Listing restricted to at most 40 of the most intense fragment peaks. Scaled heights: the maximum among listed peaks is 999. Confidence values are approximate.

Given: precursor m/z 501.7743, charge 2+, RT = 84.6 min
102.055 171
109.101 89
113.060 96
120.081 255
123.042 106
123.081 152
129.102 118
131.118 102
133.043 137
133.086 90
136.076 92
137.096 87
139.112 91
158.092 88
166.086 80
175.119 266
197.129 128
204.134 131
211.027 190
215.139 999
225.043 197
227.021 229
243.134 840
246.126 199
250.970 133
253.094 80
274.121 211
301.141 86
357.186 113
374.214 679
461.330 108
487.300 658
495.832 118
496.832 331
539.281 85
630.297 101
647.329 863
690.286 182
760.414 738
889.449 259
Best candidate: LEIC[+57.0215]IGAAR 0.99
Elemental formula: C42H75N13O13S; Monoisotopic mass: 1001.5328 Da; Backbone bonds with an ion: 6 of 8; Stretches of unproven order: G6-A8
Fragment matches:
mz,ion
102.055,imm. E
133.043,imm. C(cam)
158.092,y1-NH3
175.119,y1
215.139,a2
243.134,b2
246.126,int IC[+57.0215]-CO
274.121,int IC[+57.0215]
357.186,y4-NH3
374.214,y4
487.300,y5
630.297,y6-NH3
647.329,y6
760.414,y7
889.449,y8

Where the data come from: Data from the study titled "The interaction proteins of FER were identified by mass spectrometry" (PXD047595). The sample derives from Arabidopsis thaliana. Experimental condition: genotype: FER-GFP transgenic; treatment: FER-GFP pull-down. The proteins were cleaved with trypsin. The peptide ions were fragmented by HCD; the mass spectrometer was Q Exactive Plus.